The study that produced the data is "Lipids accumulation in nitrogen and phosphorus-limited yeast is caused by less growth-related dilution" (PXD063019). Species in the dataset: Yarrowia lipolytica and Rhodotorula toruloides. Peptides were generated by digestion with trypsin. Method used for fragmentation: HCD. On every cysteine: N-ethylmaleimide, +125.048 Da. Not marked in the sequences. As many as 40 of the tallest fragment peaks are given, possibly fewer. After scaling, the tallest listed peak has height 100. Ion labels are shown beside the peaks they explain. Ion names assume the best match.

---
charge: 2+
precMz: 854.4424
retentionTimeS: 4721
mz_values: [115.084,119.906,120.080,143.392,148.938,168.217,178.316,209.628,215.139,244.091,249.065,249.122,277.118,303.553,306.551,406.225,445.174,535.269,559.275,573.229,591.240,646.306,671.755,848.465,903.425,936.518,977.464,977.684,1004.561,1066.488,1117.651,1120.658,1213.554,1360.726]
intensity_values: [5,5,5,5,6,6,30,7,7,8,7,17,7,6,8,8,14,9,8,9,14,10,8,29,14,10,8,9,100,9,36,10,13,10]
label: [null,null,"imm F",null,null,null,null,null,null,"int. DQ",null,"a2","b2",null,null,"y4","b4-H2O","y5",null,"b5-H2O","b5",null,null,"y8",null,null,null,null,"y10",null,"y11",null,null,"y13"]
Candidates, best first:
1. EFADQIGVSLLETSAK, good, 90%
Molecular formula: C75H122N18O27 | Error: -1.4 ppm | Intensity explained: 58% | Backbone bonds with an ion: 7 of 15 | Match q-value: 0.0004 | Order not shown by the fragments: E1-F2, D4-Q5, G7-V8, S9-L11, T13-K16